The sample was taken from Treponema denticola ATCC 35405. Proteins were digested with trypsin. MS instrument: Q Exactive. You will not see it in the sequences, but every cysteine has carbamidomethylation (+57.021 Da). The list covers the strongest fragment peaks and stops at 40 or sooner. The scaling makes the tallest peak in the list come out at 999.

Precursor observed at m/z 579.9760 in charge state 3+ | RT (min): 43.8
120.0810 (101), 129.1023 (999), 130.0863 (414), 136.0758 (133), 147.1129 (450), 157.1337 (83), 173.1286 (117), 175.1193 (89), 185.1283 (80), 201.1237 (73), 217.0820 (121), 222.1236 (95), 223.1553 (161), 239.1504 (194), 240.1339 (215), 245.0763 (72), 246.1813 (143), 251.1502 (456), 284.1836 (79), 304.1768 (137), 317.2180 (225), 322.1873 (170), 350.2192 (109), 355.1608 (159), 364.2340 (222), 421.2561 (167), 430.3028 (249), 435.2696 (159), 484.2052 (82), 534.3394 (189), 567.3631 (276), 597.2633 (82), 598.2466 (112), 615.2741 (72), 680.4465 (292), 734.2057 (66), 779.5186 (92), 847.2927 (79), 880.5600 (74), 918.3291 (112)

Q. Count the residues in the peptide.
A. It has 15 residues.

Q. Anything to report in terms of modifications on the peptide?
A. No reportable modification.

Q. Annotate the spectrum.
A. 120.0810 (b2-H2O²⁺), 129.1023 (y1-H2O), 130.0863 (y1-NH3), 147.1129 (y1), 157.1337 (int. LA-CO), 173.1286 (int. TV-CO), 185.1283 (int. LA), 201.1237 (int. TV), 217.0820 (int. DT), 223.1553 (int. LH-CO), 239.1504 (b2-H2O), 240.1339 (b2-NH3), 245.0763 (int. DE), 246.1813 (y2), 251.1502 (int. LH), 284.1836 (y5²⁺), 317.2180 (y3), 322.1873 (int. HLA), 350.2192 (int. VLH), 355.1608 (b3-NH3), 364.2340 (int. LHL), 421.2561 (int. HLAV), 430.3028 (y4), 435.2696 (int. LHLA), 484.2052 (b4-NH3), 567.3631 (y5), 597.2633 (b5-H2O), 598.2466 (b5-NH3), 615.2741 (b5), 680.4465 (y6), 779.5186 (y7), 880.5600 (y8)

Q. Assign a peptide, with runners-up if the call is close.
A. {"QKDENQDTVLHLAVK": "high, 99%"}